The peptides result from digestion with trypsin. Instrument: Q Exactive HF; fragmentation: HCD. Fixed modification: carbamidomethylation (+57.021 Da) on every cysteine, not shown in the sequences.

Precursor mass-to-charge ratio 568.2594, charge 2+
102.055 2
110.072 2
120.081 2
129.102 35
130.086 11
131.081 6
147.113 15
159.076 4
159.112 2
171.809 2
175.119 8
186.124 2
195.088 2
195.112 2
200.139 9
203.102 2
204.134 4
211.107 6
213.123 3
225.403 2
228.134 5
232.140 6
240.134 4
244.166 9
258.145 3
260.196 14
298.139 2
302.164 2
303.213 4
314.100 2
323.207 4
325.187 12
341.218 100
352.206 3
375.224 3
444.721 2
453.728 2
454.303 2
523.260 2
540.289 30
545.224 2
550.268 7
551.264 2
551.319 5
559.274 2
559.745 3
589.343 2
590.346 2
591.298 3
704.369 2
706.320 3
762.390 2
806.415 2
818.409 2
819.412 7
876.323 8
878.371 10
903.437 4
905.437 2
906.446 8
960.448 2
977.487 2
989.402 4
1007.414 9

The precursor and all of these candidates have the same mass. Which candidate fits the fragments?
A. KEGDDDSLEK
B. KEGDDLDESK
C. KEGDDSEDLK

Option: C; peptide: KEGDDSEDLK.

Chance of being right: 99%
Ion assignments: 129.102 y1-H2O, 147.113 y1, 260.196 y2, 130.086 y1-NH3, 878.371 y8, 1007.414 y9, 876.323 b8, 240.134 b2-H2O, 989.402 b9, 375.224 y3, 706.320 y6, 258.145 b2, 591.298 y5, 559.745 parent-NH3²⁺, 545.224 b5, 102.055 Imm-E, 298.139 b3-NH3